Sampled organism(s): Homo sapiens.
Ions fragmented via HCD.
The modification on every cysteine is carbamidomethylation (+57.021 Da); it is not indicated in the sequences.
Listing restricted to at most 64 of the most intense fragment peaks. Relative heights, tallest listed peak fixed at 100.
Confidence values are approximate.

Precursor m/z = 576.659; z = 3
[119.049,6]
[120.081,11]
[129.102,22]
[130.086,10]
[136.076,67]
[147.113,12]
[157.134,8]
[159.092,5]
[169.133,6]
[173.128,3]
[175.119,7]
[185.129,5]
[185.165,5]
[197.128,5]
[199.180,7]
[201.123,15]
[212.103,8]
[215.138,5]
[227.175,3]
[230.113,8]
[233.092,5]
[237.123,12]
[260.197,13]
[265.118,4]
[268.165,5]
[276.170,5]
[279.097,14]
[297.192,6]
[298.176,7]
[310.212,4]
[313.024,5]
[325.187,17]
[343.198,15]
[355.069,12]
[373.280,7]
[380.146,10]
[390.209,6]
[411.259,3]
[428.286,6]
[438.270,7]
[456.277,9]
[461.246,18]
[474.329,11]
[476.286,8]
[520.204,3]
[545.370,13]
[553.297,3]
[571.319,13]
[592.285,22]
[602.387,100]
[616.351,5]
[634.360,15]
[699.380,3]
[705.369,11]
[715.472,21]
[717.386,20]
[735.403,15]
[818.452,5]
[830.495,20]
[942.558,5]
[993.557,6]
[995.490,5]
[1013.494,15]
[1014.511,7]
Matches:
1. KFSISATYDLGATLLK (0.99)
PTMs: none
Elemental formula: C80H130N18O24
Protein's organism: Homo sapiens
Neutral mass: 1726.955 Da
Order taken from the database: K1-F2, S3-I4, S5-A6
Peak assignments: y1 147.113, y2 260.197, y3 373.280, y4 474.329, y5 545.370, y6 602.387, y7 715.472, y8 830.495, y9 993.557, b2 276.170, b4 476.286, b6 634.360, b7 735.403, b9 1013.494, y1-H2O 129.102, y1-NH3 130.086, b6-H2O 616.351, b7-H2O 717.386, b9-H2O 995.490, int(SI-CO) 173.128, int(TL-H2O) 197.128, int(LL-CO) 199.180, int(SI) 201.123, int(GAT-H2O) 212.103, int(TL) 215.138, int(LL) 227.175, int(GAT) 230.113, int(TY-CO) 237.123, int(TY) 265.118, int(YD) 279.097, int(LGAT) 343.198, int(TYD) 380.146, immonium F 120.081, immonium Y 136.076